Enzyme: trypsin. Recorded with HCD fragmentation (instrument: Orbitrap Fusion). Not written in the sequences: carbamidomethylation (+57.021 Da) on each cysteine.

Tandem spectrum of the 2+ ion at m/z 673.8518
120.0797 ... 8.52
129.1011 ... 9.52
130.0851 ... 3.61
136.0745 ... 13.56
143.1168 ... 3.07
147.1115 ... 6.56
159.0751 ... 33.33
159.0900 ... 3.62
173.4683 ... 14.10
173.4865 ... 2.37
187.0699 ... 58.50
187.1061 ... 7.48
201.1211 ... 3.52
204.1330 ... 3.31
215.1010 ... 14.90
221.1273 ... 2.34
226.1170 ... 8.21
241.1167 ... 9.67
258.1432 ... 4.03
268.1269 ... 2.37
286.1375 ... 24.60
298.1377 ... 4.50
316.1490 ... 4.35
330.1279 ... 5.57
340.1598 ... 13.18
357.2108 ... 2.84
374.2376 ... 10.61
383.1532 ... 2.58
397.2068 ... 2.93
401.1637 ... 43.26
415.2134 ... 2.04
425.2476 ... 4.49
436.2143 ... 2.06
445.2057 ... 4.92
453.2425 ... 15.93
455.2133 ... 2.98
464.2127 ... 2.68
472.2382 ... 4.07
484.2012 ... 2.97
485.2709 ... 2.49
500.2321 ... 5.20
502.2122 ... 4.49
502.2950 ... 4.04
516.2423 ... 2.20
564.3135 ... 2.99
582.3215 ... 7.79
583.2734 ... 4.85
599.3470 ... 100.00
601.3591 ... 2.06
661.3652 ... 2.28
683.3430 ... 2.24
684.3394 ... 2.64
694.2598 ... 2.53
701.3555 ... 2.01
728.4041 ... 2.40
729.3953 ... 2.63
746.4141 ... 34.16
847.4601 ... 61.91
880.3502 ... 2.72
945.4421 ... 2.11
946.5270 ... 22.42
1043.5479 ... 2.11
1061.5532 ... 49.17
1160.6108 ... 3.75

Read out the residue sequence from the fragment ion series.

Charge 2+ and m/z 673.8518 put the neutral mass of the precursor at 1345.689 Da.

With water plus a proton (19.018) as the starting point, the y ladder from the C-terminus reads:
y1 147.1115: +128.0937 = K
y3 374.2376: +227.1261 = a gap that fits A + R, or L/I + N, or Q + V (order open)
y4 502.2950: +128.0574 = Q
y5 599.3470: +97.0520 = P
y6 746.4141: +147.0671 = F
y7 847.4601: +101.0460 = T
y8 946.5270: +99.0669 = V
y9 1061.5532: +115.0262 = D
Delta (MH+ - last y): 285.14 = a gap that fits E + R, or V + W (order open)

b series, N-terminal end first, starting from the mass of a proton (1.007):
b 187.0699: +186.0626 = a gap that fits W, or A + D, or E + G (order open)
b 286.1375: +99.0676 = V
b 401.1637: +115.0262 = D
b 500.2321: +99.0684 = V

Combined: [186.0626]VDVTFPQ[227.1261]K. These steps give only the mass of each gap.

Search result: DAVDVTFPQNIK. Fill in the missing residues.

Gap 186.0626 -> DA (186.064)
Gap 227.1261 -> NI (227.127)
Peptide mass: 1345.688 Da (calculated).

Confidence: secure, 99%
Identified fragments: {"Imm-F": 120.08, "y1-H2O": 129.10, "y1-NH3": 130.09, "y1": 147.11, "a2": 159.08, "b2": 187.07, "internal-VD-CO": 187.11, "internal-VT": 201.12, "internal-VD": 215.10, "internal-PQ": 226.12, "a3": 258.14, "b3-H2O": 268.13, "b3": 286.14, "internal-DVT-H2O": 298.14, "internal-DVT": 316.15, "internal-PQN": 340.16, "y3-NH3": 357.21, "y3": 374.24, "b4-H2O": 383.15, "b4": 401.16, "internal-VDVT": 415.21, "internal-PQNI": 453.24, "a5": 472.24, "y4-NH3": 485.27, "b5": 500.23, "y4": 502.30, "y5-NH3": 582.32, "b6-H2O": 583.27, "y5": 599.35, "y6": 746.41, "y7": 847.46, "y8": 946.53, "y9-H2O": 1043.55, "y9": 1061.55}